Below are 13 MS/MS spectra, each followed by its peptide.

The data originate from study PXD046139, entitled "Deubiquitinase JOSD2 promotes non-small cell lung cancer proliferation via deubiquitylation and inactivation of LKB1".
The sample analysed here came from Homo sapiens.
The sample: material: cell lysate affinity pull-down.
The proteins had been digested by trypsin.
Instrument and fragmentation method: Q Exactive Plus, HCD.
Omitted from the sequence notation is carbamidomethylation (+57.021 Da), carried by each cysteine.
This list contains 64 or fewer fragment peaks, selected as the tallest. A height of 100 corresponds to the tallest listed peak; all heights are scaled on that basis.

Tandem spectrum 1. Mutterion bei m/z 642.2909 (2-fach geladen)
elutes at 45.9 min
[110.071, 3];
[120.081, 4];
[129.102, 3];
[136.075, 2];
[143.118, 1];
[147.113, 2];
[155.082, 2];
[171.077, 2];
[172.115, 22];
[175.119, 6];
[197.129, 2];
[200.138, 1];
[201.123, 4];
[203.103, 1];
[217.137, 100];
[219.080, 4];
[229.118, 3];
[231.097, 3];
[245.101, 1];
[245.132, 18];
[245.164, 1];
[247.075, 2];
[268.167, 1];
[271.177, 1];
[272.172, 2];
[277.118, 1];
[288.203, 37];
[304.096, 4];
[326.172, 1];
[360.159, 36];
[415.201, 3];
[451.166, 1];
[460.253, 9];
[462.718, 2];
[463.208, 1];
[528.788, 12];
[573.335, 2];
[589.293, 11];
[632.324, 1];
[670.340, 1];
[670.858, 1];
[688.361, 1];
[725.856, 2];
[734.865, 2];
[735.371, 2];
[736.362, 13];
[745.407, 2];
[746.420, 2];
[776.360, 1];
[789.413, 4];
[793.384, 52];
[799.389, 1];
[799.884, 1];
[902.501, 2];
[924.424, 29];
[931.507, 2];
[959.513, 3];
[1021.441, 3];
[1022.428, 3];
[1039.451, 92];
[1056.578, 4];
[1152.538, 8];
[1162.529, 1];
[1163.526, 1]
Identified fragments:
217.137	a2
1039.451	y9
793.384	y7
288.203	y2
360.159	b3
924.424	y8
245.132	b2
736.362	y6
589.293	y5
460.253	y4
1152.538	y10
175.119	y1
304.096	int(DMG)
201.123	int(ID-CO)
120.081	imm. F
219.080	int(DM-CO)
229.118	int(ID)
1022.428	y9-NH3
1021.441	y9-H2O
247.075	int(DM)
462.718	y8++
271.177	y2-NH3
451.166	int(DMGF)
277.118	int(FE)
776.360	y7-NH3
Shortlist:
1) MIDMGFEGDIR [firm]
Intensity explained: 82% | Backbone bonds with an ion: 9 of 10 | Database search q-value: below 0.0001

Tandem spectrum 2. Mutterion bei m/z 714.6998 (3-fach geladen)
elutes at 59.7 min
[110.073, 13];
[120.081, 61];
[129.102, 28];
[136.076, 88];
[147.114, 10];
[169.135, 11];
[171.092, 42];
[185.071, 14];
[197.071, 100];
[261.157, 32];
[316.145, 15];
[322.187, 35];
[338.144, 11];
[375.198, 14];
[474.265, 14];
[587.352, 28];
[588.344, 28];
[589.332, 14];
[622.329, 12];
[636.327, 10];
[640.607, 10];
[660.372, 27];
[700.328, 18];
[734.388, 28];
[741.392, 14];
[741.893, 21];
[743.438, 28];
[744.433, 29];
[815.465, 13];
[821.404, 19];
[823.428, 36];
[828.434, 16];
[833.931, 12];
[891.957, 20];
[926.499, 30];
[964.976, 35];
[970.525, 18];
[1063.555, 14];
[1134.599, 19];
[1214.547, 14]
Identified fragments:
136.076	imm. Y
120.081	imm. F
823.428	b7
261.157	y2
587.352	y5
129.102	y1-H2O
743.438	y7
660.372	b6
700.328	b12++
474.265	y4
375.198	y3
147.114	y1
Shortlist:
1) KDGVFLYFEDNAGVIVNNK [good]
Intensity explained: 38% | Backbone bonds with an ion: 8 of 18 | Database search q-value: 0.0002

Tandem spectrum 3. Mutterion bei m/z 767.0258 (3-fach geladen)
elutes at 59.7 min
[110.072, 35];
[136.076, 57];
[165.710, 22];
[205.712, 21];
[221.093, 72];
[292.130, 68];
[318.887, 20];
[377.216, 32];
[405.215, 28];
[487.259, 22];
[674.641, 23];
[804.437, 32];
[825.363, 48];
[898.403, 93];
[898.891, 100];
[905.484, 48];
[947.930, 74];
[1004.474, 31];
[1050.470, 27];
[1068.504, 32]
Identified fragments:
898.403	y16++
947.930	y17++
221.093	b2
292.130	b3
136.076	imm. Y
905.484	y9
110.072	imm. H
1068.504	y20++
804.437	y8
377.216	a4
1004.474	y18++
405.215	b4
487.259	y5
Shortlist:
1) YGALVFMDECHATGFLGPTGR [good]
Intensity explained: 71% | Backbone bonds with an ion: 8 of 20 | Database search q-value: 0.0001

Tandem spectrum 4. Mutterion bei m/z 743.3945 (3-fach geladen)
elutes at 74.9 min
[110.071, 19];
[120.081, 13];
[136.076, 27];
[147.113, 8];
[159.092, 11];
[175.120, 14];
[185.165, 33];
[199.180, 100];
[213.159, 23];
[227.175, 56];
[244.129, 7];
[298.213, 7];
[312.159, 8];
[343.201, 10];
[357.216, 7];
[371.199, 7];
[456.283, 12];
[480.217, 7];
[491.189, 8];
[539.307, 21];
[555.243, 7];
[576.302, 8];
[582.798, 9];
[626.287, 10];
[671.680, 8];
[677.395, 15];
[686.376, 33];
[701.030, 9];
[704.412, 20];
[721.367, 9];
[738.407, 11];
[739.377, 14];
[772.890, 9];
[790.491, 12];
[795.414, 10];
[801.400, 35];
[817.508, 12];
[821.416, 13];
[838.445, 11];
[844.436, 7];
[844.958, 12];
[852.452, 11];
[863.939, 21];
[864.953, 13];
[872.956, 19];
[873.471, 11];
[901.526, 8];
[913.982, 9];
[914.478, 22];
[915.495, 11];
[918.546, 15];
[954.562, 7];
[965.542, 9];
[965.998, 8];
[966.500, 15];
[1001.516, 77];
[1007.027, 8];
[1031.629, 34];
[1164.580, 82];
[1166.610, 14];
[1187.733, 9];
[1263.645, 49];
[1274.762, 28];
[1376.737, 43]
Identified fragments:
199.180	a2
1164.580	y10
1001.516	y9
227.175	b2
1263.645	y11
1376.737	y12
801.400	y7
686.376	y6
185.165	int(VL-CO)
136.076	imm. Y
213.159	int(VL)
914.478	y8
863.939	y16-H2O++
539.307	y5
110.071	imm. H
872.956	y16++
966.500	y18++ iso1
175.120	y1
120.081	imm. F
738.407	y13++
852.452	b9
582.798	y10++
965.542	b10
312.159	int(PDV)
965.998	y18++
298.213	b3
844.436	y15++
Shortlist:
1) LLAGEGPDVLVYSLDFGGHLR [firm]
Intensity explained: 65% | Backbone bonds with an ion: 14 of 20 | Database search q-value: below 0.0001

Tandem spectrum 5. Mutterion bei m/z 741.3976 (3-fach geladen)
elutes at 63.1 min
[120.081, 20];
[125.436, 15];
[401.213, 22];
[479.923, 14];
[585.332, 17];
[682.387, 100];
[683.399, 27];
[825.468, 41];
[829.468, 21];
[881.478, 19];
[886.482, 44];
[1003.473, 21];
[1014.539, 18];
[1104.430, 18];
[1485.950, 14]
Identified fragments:
682.387	y6
886.482	y8
825.468	b7
401.213	y3
829.468	y7
120.081	imm. F
1014.539	y9
585.332	y5
Shortlist:
1) QVHISFLPANTQGFPLAPER [good]
Intensity explained: 69% | Backbone bonds with an ion: 7 of 19 | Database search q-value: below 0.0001

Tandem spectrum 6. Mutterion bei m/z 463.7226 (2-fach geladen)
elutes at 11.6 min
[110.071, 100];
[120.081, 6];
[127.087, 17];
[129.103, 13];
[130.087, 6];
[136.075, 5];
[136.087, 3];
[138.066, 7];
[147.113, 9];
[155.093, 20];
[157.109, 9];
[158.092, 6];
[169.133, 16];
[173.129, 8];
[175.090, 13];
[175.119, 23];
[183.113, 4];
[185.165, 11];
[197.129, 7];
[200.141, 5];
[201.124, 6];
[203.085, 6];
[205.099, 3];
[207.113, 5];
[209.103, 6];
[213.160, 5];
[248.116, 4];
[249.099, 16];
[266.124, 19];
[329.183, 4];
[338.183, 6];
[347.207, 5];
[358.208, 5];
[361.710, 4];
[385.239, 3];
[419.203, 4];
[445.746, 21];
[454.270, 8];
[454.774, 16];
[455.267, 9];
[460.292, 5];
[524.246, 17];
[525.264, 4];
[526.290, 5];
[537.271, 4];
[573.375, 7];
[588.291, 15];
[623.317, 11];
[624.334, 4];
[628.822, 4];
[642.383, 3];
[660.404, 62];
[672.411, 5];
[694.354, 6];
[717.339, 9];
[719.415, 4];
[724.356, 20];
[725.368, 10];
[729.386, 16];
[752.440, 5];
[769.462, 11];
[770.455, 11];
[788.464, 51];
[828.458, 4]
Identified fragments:
175.119	y1
724.356	y6
524.246	y4
175.090	a2
623.317	y5
157.109	y1-H2O
158.092	y1-NH3
338.183	y2
203.085	b2
136.075	imm. Y
419.203	y7-H2O++
Shortlist:
1) AMTVGEYR [good]
Intensity explained: 16% | Backbone bonds with an ion: 5 of 7 | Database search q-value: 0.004

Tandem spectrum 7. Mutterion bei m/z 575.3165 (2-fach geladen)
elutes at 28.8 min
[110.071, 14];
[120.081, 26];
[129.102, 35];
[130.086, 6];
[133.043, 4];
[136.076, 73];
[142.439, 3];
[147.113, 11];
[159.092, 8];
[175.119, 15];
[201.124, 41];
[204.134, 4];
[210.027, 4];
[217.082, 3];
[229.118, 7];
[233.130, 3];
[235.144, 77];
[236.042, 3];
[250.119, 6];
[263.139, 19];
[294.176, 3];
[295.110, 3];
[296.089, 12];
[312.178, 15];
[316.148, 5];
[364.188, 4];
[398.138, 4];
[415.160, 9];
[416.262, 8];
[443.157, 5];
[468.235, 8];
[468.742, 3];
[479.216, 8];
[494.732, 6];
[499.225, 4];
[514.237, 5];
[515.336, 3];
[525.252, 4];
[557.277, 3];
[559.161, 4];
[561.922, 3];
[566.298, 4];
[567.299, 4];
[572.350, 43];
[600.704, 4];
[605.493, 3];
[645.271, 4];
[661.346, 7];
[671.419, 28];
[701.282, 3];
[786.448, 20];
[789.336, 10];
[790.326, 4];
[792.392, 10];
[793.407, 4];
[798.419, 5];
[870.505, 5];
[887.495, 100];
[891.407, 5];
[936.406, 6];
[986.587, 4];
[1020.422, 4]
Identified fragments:
887.495	y8
235.144	a2
136.076	imm. Y
572.350	y5
201.124	int(VT)
671.419	y6
786.448	y7
263.139	b2
175.119	y1
479.216	b4
416.262	y3
364.188	b3
217.082	int(TD)
515.336	y4
Shortlist:
1) YVTDVGVLQR [firm]
Intensity explained: 58% | Backbone bonds with an ion: 7 of 9 | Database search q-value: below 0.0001

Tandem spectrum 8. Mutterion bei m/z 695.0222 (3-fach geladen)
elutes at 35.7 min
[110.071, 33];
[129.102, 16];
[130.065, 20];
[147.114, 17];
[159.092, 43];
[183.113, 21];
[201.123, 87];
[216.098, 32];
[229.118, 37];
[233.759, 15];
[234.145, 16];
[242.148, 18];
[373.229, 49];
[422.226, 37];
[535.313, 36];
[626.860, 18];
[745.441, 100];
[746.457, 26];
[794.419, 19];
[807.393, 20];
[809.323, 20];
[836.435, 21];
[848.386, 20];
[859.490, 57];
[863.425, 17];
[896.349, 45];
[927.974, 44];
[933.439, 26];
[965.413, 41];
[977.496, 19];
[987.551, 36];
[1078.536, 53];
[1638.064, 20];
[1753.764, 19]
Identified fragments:
745.441	y7
201.123	a2
859.490	y8
373.229	y7++
927.974	y16++
159.092	y3-H2O++
965.413	b8-H2O
422.226	y4
229.118	b2
535.313	y5
987.551	y9
110.071	imm. H
807.393	y14++
977.496	y17++
242.148	int(LQ)
147.114	y1
234.145	y2
129.102	y1-H2O
Shortlist:
1) EVLQCHESLQNPLLSTSK [firm]
Intensity explained: 64% | Backbone bonds with an ion: 10 of 17 | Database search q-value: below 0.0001

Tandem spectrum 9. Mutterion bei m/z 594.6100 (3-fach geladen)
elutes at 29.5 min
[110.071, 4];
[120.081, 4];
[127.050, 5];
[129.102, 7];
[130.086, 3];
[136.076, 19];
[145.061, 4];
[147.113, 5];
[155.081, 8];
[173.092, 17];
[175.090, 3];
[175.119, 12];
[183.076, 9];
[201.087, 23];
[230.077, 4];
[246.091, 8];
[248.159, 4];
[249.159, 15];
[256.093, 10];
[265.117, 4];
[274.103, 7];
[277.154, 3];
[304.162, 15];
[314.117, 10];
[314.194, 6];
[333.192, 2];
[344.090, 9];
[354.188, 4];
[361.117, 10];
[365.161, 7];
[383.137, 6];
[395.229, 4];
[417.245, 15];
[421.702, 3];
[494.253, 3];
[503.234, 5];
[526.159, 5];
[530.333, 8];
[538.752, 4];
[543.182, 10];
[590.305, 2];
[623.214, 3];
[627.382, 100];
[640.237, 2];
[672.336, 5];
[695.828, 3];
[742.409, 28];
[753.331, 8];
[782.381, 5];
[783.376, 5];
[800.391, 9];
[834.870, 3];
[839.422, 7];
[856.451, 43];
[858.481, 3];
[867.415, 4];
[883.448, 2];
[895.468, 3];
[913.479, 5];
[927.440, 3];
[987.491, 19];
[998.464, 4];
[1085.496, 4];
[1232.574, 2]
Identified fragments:
136.076	imm. Y
249.159	a2
753.331	y13++
129.102	y1-H2O
147.113	y1
1085.496	y9
110.071	imm. H
998.464	y8
120.081	imm. F
927.440	y7
130.086	y1-NH3
695.828	y12++
277.154	b2
834.870	y14++
1232.574	y10
333.192	y2
Shortlist:
1) LYDSAFSAAHEEQWK [good]
Intensity explained: 16% | Backbone bonds with an ion: 9 of 14 | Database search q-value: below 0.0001

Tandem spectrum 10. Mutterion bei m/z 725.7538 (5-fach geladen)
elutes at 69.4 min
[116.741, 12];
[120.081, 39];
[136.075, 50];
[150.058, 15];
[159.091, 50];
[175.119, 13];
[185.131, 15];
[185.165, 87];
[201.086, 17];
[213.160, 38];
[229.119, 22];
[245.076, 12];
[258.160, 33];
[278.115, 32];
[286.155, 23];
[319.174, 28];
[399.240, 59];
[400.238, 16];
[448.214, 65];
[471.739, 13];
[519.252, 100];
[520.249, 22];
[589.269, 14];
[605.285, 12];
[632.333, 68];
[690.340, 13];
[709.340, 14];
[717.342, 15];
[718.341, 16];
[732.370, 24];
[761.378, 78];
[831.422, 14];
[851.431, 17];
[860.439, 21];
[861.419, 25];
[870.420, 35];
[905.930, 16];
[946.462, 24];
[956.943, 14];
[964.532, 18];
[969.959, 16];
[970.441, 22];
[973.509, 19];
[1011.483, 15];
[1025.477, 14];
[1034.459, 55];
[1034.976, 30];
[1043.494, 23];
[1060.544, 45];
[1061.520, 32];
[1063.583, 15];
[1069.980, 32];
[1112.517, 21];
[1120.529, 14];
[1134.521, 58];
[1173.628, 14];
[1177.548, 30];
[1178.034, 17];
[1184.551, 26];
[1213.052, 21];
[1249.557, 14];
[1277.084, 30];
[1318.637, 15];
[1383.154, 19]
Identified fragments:
519.252	y5
185.165	a2
761.378	y7
632.333	y6
448.214	y4
399.240	b3
159.091	imm. W
1060.544	y10
120.081	imm. F
213.160	b2
258.160	int(VW-CO)
319.174	y3
1043.494	y10-NH3
286.155	int(VW)
229.119	int(EV)
860.439	y8
1383.154	b25++
201.086	int(EA)
185.131	int(AL)
175.119	y1
245.076	int(DE)
Shortlist:
1) LVWVPSELHGFEAAALRDEGEEEAEVELAESGR [good]
Intensity explained: 48% | Backbone bonds with an ion: 10 of 32 | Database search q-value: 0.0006

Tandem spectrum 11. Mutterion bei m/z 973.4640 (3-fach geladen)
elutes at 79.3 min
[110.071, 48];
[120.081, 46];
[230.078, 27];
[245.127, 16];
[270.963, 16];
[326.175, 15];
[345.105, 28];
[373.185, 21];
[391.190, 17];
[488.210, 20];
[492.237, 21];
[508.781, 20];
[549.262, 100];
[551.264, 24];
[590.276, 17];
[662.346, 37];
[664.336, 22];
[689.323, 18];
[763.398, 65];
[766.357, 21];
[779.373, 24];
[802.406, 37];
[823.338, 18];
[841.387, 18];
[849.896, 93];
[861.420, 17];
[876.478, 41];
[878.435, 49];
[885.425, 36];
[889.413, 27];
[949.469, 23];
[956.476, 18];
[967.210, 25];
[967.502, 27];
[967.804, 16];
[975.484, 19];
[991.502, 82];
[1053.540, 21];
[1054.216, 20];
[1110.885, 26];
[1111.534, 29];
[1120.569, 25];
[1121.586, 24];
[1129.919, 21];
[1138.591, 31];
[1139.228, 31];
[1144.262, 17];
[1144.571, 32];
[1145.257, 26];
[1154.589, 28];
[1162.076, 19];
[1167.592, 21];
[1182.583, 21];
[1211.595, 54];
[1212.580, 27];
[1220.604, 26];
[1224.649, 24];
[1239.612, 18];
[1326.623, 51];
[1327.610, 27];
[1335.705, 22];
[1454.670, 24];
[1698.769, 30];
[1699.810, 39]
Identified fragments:
549.262	y5
849.896	y15++
991.502	y9
763.398	y7
1211.595	y11
1326.623	y12
120.081	imm. F
876.478	y8
662.346	y6
802.406	b8
885.425	y16++
1698.769	y15
1154.589	y10
1220.604	b12
1454.670	y13
949.469	b9
492.237	y4
373.185	y3-H2O
488.210	int(PFQD)
841.387	y15-NH3++
391.190	y3
245.127	int(PF)
967.804	precursor-NH3+++
Shortlist:
1) LASCLSAVFAEAPFQDGYDLTIGTSER [firm]
Intensity explained: 47% | Backbone bonds with an ion: 15 of 26 | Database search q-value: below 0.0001

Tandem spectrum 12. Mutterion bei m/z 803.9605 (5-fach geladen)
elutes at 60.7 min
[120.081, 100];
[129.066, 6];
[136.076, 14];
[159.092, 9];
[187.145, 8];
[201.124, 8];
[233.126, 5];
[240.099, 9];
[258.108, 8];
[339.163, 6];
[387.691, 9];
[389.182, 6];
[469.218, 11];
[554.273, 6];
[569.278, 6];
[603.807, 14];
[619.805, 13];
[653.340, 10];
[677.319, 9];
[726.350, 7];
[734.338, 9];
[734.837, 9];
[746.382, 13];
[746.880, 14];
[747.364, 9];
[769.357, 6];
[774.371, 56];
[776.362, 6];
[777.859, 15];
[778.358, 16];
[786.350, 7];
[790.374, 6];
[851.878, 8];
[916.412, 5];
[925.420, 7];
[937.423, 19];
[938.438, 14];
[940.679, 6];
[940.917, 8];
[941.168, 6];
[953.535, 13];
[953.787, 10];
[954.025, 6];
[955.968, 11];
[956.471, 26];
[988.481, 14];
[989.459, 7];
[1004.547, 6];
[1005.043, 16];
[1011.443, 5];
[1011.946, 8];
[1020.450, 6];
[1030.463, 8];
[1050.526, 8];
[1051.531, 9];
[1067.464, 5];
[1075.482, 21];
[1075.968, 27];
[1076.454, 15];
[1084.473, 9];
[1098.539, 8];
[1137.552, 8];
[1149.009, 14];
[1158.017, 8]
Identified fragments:
120.081	imm. F
774.371	y6
1075.968	b17-NH3++
1075.482	b17-H2O++
937.423	y7
778.358	y13++ iso1
777.859	y13++
988.481	b8-H2O
136.076	imm. Y
1149.009	b18-H2O++
619.805	y10++
469.218	y7++
677.319	y5
1084.473	b17++
734.837	y12++ iso1
734.338	y12++
387.691	y6++
240.099	b2-H2O
1051.531	y8 iso1
1050.526	y8
1158.017	b18++
258.108	b2
201.124	int(SL)
1137.552	y9
1011.946	b16-NH3++ iso1
989.459	y16++
569.278	y9++
339.163	y5++
1011.443	b16-NH3++
916.412	y15-NH3++
Shortlist:
1) EQLQEHLQPM[Oxidation]PEHDYFEFFSNDTSLYPHMYAR [good]
Intensity explained: 60% | Backbone bonds with an ion: 12 of 31 | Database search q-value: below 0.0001

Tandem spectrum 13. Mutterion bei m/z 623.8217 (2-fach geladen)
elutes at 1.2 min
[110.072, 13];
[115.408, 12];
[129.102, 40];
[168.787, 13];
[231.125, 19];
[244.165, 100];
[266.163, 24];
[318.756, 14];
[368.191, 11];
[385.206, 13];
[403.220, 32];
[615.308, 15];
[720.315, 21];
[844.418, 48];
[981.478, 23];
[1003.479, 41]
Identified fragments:
244.165	y2
844.418	y7
1003.479	b8
129.102	y1-H2O
403.220	b3
266.163	b2
981.478	y8
615.308	precursor-NH3++
385.206	b3-H2O
110.072	imm. H
Shortlist:
1) KHHPYQPDPK [good]
Intensity explained: 79% | Backbone bonds with an ion: 3 of 9 | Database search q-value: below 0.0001